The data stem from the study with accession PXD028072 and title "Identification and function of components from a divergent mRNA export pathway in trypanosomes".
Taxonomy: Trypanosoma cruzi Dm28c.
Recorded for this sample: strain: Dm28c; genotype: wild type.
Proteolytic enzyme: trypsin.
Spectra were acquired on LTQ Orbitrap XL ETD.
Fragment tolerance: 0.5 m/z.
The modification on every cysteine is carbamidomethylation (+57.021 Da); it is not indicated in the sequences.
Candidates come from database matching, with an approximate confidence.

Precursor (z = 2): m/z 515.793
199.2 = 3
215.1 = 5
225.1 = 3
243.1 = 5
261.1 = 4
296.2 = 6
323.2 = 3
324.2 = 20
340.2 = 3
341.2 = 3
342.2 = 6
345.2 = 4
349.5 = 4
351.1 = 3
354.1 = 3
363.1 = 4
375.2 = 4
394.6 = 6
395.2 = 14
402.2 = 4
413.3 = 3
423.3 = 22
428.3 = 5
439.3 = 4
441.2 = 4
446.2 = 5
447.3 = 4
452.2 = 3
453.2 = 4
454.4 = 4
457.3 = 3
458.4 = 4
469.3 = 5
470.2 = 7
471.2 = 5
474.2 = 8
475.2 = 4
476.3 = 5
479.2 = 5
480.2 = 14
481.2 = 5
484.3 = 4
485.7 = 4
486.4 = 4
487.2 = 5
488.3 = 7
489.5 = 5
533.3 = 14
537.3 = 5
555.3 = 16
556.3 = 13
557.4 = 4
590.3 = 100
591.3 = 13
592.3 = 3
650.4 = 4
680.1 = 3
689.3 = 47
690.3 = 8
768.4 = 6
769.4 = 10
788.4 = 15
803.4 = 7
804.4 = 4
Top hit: ELVVGGLESK [99%]
Elemental formula: C45H79N11O16; Share of listed intensity explained: 62%; Bond coverage: 6 of 9; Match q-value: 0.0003; Measured neutral mass: 1029.571 Da
Annotated peaks:
mz,ion
363.1,y3
476.3,y4
533.3,y5
590.3,y6
689.3,y7
788.4,y8
243.1,b2
342.2,b3
441.2,b4
555.3,b6
225.1,b2-H2O
324.2,b3-H2O
423.3,b4-H2O
480.2,b5-H2O
537.3,b6-H2O
650.4,b7-H2O
215.1,a2
413.3,a4
769.4,a8
481.2,b5-H2O+i
591.3,y6+i
690.3,y7+i